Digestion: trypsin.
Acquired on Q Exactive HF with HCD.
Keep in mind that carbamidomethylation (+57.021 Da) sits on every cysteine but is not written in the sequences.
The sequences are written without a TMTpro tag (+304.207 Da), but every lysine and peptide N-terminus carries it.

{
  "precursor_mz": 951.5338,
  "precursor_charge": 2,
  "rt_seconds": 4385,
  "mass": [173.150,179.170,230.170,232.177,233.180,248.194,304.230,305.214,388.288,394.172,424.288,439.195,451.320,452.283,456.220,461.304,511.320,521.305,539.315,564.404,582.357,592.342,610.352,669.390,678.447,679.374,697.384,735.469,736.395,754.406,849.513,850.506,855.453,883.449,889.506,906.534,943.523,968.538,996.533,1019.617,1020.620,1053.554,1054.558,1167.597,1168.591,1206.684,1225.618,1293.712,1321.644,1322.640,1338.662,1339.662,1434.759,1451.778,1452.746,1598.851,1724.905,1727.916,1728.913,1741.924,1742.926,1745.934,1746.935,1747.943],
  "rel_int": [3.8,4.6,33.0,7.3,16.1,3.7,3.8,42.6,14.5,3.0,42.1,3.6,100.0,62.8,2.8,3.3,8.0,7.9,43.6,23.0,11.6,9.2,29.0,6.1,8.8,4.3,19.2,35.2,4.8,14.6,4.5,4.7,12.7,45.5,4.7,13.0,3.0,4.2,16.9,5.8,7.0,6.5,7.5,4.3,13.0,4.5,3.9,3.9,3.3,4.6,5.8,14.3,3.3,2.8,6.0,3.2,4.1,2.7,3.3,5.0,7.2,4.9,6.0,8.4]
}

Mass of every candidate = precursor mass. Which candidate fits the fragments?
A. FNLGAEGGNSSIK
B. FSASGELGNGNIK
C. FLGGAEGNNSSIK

B
Count of matched b and y ions: 4 for A, 17 for B and 4 for C.

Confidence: 99%
Fragment annotation:
451.320 → y1+
452.283 → b1+
883.449 → b6+
539.315 → b2+
305.214 → cleaved tag
424.288 → a1+
735.469 → y4+
610.352 → b3+
564.404 → y2+
697.384 → b4+
996.533 → b7+
754.406 → b5+
906.534 → y6+
855.453 → a6+
582.357 → a3+
592.342 → b3-H2O+
678.447 → y3+
511.320 → a2+
521.305 → b2-H2O+
1054.558 → b8+ M+1
1020.620 → y7+ M+1
1053.554 → b8+
669.390 → a4+
1338.662 → b11+
1019.617 → y7+
736.395 → b5-H2O+
889.506 → y6-NH3+
1322.640 → b11-NH3+ M+1
849.513 → y5+
679.374 → b4-H2O+
1167.597 → b9+
968.538 → a7+
1321.644 → b11-NH3+